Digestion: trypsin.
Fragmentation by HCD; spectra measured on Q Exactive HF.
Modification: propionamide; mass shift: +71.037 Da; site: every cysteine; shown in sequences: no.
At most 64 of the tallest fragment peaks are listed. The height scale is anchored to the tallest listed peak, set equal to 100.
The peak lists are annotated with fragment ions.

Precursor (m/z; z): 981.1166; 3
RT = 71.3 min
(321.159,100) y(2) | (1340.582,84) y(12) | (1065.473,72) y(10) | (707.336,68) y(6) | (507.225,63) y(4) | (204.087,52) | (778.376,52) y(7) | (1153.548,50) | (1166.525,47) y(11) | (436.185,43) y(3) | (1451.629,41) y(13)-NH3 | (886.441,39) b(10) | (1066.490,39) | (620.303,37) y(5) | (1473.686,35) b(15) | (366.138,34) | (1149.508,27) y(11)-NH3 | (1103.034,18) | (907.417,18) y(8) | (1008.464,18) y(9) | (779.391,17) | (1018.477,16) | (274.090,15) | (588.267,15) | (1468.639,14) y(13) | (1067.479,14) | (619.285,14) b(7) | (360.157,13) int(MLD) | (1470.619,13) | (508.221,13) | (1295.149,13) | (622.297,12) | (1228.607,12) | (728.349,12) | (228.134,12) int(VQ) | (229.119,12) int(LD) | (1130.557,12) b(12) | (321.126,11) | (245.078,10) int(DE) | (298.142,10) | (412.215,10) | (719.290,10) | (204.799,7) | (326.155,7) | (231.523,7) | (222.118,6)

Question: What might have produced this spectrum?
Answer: AAFGQGSGPIMLDEVQCTGTEASLADCK [0.99]

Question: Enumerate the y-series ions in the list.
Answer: y2, y3, y4, y5, y6, y7, y8, y9, y10, y11, y12 and y13.

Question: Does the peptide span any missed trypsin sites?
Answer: Zero missed sites.